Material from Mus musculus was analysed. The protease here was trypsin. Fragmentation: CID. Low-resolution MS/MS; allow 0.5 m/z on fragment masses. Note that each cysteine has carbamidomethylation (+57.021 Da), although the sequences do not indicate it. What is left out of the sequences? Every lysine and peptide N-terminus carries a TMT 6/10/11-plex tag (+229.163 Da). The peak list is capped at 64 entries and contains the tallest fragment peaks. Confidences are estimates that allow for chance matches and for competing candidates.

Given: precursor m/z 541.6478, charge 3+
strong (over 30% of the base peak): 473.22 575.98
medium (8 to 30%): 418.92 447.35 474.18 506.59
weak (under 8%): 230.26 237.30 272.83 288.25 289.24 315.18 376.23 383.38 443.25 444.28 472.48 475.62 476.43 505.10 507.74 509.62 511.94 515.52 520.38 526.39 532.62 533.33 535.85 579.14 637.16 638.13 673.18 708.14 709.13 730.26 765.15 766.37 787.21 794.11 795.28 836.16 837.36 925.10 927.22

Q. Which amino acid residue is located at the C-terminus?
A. Lysine, i.e. K.

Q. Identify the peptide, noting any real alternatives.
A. AAAPGPAAGGEAPK (0.99)

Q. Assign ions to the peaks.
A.
* 575.98 = b12++
* 473.22 = y2
* 474.18 = y2 isotope
* 418.92 = b8++
* 447.35 = b9++
* 443.25 = b3
* 475.62 = b10++
* 376.23 = y1
* 535.85 = precursor-H2O+++
* 526.39 = y3-H2O
* 383.38 = b7++
* 533.33 = y10-H2O++
* 444.28 = b3 isotope